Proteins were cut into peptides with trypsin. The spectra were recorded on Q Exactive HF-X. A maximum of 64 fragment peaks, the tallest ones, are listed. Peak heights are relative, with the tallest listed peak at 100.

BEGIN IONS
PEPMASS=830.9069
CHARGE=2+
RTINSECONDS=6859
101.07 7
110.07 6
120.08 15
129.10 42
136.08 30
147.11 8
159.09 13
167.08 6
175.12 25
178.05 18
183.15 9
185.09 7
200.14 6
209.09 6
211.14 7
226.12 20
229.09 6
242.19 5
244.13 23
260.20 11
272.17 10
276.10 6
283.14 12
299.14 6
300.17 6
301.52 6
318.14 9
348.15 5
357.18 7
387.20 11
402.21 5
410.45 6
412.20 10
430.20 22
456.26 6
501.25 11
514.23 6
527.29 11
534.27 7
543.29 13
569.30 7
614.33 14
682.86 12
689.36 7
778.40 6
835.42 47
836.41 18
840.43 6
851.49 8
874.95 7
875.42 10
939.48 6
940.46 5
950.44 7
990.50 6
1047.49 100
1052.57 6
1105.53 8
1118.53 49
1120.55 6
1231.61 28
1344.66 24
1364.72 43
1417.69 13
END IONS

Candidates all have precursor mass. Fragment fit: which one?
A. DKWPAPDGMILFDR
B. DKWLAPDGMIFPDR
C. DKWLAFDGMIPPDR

B, sequence DKWLAPDGMIFPDR.

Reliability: almost certain, 99%
Ions assigned: F immonium (120.08) | W immonium (159.09) | y1 (175.12) | b2-H2O (226.12) | b2 (244.13) | WL-CO internal (272.17) | WL internal (300.17) | y3 (387.20) | a3 (402.21) | b3-H2O (412.20) | PDGMI internal (514.23) | y4 (534.27) | b4 (543.29) | b5 (614.33) | y7 (835.42) | y8 (950.44) | y9 (1047.49) | y10 (1118.53) | y11 (1231.61) | y12 (1417.69)